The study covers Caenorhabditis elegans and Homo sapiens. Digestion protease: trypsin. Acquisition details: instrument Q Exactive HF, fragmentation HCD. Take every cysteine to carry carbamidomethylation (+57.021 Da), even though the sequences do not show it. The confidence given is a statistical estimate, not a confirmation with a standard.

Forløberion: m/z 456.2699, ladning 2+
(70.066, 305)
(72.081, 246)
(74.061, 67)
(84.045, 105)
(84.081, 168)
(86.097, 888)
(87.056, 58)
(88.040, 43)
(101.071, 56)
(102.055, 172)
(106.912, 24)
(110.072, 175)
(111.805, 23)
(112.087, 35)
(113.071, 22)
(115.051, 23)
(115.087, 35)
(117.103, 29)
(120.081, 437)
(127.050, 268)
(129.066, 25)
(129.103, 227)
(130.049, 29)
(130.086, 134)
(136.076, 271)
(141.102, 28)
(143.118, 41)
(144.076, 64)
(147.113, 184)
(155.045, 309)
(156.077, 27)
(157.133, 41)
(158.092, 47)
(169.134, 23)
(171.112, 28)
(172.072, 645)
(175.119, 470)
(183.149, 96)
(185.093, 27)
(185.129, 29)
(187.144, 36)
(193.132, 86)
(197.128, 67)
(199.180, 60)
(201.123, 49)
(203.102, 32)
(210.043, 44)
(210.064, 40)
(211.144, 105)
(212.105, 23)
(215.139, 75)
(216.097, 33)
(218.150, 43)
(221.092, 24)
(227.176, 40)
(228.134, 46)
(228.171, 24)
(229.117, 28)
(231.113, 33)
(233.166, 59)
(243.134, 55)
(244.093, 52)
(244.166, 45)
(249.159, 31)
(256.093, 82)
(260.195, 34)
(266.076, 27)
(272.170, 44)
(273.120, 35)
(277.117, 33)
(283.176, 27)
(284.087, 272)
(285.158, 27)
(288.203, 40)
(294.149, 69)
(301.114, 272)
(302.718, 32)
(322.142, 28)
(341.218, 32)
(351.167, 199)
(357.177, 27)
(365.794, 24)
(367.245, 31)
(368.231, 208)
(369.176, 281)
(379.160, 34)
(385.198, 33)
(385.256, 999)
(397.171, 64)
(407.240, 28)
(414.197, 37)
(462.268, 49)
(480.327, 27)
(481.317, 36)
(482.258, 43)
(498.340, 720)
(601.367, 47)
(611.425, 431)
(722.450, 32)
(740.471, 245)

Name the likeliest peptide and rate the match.
- GNELLPLR	secure, 99%

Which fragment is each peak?
70.066 (imm(P)); 84.045 (imm(E-H2O)); 86.097 (imm(L/I)); 87.056 (imm(N)); 102.055 (imm(E)); 112.087 (imm(R-NH3)); 144.076 (a2); 155.045 (b2-NH3); 158.092 (y1-NH3); 172.072 (b2); 175.119 (y1); 183.149 (int LP-CO); 199.180 (int LL-CO); 211.144 (int LP); 215.139 (int EL-CO); 216.097 (int NE-CO); 227.176 (int LL); 243.134 (int EL); 244.093 (int NE); 273.120 (a3); 284.087 (b3-NH3); 288.203 (y2); 301.114 (b3); 357.177 (int NEL); 367.245 (y3-H2O); 368.231 (y3-NH3); 385.256 (y3); 397.171 (b4-NH3); 414.197 (b4); 480.327 (y4-H2O); 481.317 (y4-NH3); 498.340 (y4); 611.425 (y5); 722.450 (y6-H2O); 740.471 (y6)

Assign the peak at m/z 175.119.
The peak at m/z 175.119 is the ion y1, which here means the last residue (R), charge 1+.